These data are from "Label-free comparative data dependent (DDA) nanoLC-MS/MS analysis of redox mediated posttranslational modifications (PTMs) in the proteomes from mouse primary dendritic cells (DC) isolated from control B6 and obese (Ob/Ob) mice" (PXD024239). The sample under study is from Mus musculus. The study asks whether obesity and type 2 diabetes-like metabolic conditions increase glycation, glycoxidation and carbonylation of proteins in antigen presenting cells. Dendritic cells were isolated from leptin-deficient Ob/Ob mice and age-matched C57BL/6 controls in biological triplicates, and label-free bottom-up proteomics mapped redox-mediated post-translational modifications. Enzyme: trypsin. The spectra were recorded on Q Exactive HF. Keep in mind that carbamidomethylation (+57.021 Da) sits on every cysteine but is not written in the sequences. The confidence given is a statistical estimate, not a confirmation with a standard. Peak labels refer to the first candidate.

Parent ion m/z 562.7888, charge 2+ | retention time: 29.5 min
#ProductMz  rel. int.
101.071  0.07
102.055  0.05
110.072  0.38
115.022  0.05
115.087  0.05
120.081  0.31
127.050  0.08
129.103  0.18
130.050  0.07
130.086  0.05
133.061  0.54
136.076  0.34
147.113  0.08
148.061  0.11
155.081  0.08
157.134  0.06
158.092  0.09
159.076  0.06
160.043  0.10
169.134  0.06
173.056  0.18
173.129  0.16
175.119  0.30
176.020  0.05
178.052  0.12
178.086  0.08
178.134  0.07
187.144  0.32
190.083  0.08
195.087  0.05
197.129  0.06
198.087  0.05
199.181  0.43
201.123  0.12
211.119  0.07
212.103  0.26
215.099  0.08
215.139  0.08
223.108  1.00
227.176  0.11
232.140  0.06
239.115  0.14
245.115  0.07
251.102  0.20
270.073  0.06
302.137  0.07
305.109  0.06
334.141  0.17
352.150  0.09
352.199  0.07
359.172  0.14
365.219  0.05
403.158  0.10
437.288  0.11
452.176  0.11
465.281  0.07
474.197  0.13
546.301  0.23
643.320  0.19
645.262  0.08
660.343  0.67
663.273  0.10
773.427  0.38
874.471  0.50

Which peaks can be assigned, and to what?
* 175.119 = y1 +R
* 232.140 = y2 +G
* 546.301 = y5 +SNL
* 660.343 = y6 +N
* 773.427 = y7 +L
* 874.471 = y8 +T
* 251.102 = b2 +SY
* 352.150 = b3 +T
* 158.092 = y1-17
* 643.320 = y6-17
* 334.141 = b3-18
* 223.108 = a2
* 187.144 = internal TL-28
* 197.129 = internal TL-18
* 215.139 = internal TL
* 136.076 = immonium Y

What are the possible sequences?
* SYTLNSNLGR (very strong, 99%)

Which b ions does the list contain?
b2 and b3.